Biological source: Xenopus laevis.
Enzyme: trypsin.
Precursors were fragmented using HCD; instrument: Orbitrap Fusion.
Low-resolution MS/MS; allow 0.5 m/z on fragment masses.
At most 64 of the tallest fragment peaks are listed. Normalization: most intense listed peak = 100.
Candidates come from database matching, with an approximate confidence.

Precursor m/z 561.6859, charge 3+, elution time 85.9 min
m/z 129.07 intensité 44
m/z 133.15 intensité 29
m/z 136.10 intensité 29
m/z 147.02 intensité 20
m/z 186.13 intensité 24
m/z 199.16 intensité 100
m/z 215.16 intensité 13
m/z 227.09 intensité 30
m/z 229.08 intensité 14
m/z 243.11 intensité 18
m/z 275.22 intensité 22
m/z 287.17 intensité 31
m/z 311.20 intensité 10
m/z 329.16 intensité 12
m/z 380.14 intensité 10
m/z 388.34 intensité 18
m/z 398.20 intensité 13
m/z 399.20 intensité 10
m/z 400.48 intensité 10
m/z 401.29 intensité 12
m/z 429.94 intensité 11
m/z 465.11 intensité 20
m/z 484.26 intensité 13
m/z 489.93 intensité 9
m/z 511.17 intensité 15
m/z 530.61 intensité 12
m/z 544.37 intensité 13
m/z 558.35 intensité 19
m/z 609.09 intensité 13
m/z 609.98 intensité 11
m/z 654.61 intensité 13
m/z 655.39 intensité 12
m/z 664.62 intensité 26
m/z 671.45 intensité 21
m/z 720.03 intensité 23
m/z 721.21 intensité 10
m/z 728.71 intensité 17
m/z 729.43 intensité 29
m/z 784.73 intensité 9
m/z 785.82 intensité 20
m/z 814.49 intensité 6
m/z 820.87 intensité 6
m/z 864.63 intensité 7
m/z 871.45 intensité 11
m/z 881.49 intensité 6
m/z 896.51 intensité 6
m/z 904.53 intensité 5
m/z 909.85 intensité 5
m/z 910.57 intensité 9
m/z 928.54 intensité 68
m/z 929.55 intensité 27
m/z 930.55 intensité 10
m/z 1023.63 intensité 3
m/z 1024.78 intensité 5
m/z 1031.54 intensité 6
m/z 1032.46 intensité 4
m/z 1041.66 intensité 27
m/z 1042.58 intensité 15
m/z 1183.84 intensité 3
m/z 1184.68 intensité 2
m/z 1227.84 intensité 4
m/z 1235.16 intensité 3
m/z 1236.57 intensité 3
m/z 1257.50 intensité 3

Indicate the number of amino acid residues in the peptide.
16 residues long.

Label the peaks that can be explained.
- 147.02: y1
- 275.22: y2
- 388.34: y3
- 558.35: y5
- 671.45: y6
- 928.54: y9
- 465.11: y9(2+)
- 1041.66: y10
- 664.62: y13(2+)
- 729.43: y14(2+)
- 785.82: y15(2+)
- 227.09: b2
- 129.07: y1-H2O
- 910.57: y9-H2O
- 1023.63: y10-H2O
- 720.03: y14-H2O(2+)
- 881.49: b9-H2O
- 199.16: a2
- 871.45: y8 or a9
- 929.55: y9 M+1
- 1042.58: y10 M+1

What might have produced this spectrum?
LLETGQLGSLLAVLKK [99%]

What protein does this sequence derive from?
HEAT repeat-containing protein 6 (heatr6, Q7ZY56), residues 262 to 277; the same sequence is also encoded elsewhere (other genes: 1).

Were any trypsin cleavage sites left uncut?
The count is 1, after K15.

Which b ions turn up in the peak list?
b2.

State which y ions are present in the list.
y1, y2, y3, y5, y6, y9, y10, y13, y14 and y15.